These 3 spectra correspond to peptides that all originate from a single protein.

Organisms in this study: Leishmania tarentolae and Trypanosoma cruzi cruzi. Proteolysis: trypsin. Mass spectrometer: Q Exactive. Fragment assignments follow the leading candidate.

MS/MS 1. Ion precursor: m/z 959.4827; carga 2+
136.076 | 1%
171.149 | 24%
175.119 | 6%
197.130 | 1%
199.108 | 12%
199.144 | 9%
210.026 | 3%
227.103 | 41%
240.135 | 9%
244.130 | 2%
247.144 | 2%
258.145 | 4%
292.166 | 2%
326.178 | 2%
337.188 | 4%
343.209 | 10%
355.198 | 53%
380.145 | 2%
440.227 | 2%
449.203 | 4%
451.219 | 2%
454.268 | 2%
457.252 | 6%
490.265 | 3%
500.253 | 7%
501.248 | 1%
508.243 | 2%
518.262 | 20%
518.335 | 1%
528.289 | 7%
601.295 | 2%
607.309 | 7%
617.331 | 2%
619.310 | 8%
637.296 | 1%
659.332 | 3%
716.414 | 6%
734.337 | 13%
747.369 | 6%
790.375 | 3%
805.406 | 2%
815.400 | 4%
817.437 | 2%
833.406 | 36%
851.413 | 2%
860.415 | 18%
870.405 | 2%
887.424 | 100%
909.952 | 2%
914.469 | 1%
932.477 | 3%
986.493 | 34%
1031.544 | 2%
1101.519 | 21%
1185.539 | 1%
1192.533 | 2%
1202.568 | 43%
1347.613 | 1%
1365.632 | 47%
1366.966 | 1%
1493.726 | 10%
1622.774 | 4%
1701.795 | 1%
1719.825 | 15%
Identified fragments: 175.119 -> y1 +R; 343.209 -> y3 +PA; 457.252 -> y4 +N; 528.289 -> y5 +A; 659.332 -> y6 +M; 790.375 -> y7 +M; 887.424 -> y8 +P; 986.493 -> y9 +V; 1101.519 -> y10 +D; 1202.568 -> y11 +T; 1365.632 -> y12 +Y; 1493.726 -> y13 +K; 747.369 -> y13++; 1622.774 -> y14 +E; 1719.825 -> y15 +P; 860.415 -> y15++; 909.952 -> y16++ +V; 199.144 -> b2 +VV; 932.477 -> b8; 1031.544 -> b9 +V; 440.227 -> y4-NH3; 870.405 -> y8-NH3; 1185.539 -> y11-NH3; 1347.613 -> y12-H2O; 851.413 -> y15-H2O++; 914.469 -> b8-H2O; 171.149 -> a2; 197.130 -> int(VP); 199.108 -> int(PE-CO); 227.103 -> int(PE); 240.135 -> int(EK-H2O); 258.145 -> int(EK); 292.166 -> int(KY); 337.188 -> int(PEK-H2O); 355.198 -> int(PEK); 380.145 -> int(YTD); 454.268 -> int(VPEK); 508.243 -> int(KYTD); 518.262 -> int(PEKY); 619.310 -> int(PEKYT); 734.337 -> int(PEKYTD); 136.076 -> imm Y
Putative IDs:
#1 VVPEKYTDVPMMANPAR (prob. 99%)

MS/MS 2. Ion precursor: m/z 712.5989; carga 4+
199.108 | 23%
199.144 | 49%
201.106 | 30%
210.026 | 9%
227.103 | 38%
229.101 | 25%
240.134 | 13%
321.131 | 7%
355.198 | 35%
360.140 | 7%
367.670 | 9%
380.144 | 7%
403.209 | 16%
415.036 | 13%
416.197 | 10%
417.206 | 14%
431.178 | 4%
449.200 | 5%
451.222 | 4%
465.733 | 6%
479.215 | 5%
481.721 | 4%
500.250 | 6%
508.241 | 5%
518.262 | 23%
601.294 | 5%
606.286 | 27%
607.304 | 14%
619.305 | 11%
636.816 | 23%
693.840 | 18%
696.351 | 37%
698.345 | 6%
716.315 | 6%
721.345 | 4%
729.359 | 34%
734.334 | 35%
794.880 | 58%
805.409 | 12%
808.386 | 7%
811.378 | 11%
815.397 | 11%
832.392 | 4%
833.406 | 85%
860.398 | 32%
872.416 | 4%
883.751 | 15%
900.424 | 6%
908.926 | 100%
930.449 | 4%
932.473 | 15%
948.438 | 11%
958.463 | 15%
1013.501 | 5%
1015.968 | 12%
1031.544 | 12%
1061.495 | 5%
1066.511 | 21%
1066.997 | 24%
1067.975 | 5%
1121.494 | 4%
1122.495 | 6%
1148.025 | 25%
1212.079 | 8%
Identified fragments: 696.351 -> y5; 811.378 -> y6 +D; 948.438 -> y7 +H; 636.816 -> y10++ +PAR; 693.840 -> y11++ +N; 729.359 -> y12++ +A; 794.880 -> y13++ +M; 860.398 -> y14++ +M; 908.926 -> y15++ +P; 606.286 -> y15+++; 958.463 -> y16++ +V; 1015.968 -> y17++ +D; 1148.025 -> y19++ +YT; 1212.079 -> y20++ +K; 808.386 -> y20+++; 883.751 -> y22+++ +PE; 199.144 -> b2 +VV; 932.473 -> b8; 1031.544 -> b9 +V; 199.108 -> int(PE-CO); 201.106 -> int(PM-CO); 227.103 -> int(PE); 229.101 -> int(PM); 355.198 -> int(PEK); 360.140 -> int(PMM); 380.144 -> int(YTD); 431.178 -> int(PMMA); 479.215 -> int(YTDV); 508.241 -> int(KYTD); 518.262 -> int(PEKY); 619.305 -> int(PEKYT); 734.334 -> int(PEKYTD)
Putative IDs:
#1 VVPEKYTDVPMMANPARHDYMNIR (prob. 99%)

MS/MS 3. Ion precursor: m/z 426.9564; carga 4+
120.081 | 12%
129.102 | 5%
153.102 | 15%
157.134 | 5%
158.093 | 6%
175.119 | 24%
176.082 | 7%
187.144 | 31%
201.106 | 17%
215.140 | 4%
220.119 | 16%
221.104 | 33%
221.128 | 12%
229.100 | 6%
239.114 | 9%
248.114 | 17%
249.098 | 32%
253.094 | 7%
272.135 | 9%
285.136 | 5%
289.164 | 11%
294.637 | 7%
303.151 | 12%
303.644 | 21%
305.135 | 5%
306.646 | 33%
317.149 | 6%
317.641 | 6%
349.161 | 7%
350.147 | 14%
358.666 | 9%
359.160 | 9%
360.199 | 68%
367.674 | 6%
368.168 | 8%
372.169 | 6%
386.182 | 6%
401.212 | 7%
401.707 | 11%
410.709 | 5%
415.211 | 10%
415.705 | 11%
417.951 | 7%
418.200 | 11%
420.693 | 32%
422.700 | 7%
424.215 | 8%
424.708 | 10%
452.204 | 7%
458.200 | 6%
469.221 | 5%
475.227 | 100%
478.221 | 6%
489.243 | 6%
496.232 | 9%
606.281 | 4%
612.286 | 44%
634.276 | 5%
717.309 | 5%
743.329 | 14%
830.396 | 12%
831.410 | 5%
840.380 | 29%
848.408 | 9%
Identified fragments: 175.119 -> y1 +R; 289.164 -> y2 +N; 360.199 -> y3 +A; 475.227 -> y4 +D; 612.286 -> y5 +H; 306.646 -> y5++; 743.329 -> y6 +M; 372.169 -> y6++; 840.380 -> y7 +P; 420.693 -> y7++; 158.093 -> y1-NH3; 272.135 -> y2-NH3; 458.200 -> y4-NH3; 248.114 -> b2-H2O; 249.098 -> b2-NH3; 349.161 -> b3-H2O; 350.147 -> b3-NH3; 496.232 -> b4-H2O; 634.276 -> b5-NH3; 317.149 -> b5-H2O++; 317.641 -> b5-NH3++; 367.674 -> b6-H2O++; 368.168 -> b6-NH3++; 848.408 -> b7-NH3; 424.215 -> b7-H2O++; 424.708 -> b7-NH3++; 422.700 -> p-NH3++++; 187.144 -> int(TL-CO); 201.106 -> int(PM-CO); 215.140 -> int(TL); 221.104 -> int(HT-H2O); 229.100 -> int(PM); 239.114 -> int(HT); 253.094 -> int(HD); 285.136 -> int(FH); 386.182 -> int(HTF); 120.081 -> imm F
Putative IDs:
#1 QHTFHTLPMHDANR (prob. 99%)

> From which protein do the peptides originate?
Uncharacterized protein (LtaPh_1015100, A0A640KAA9, Leishmania tarentolae).

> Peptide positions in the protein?
QHTFHTLPMHDANR (99-112), VVPEKYTDVPMMANPAR (181-197), VVPEKYTDVPMMANPARHDYMNIR (181-204).

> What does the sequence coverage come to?
Coverage by residue: 38 of 245 (16%).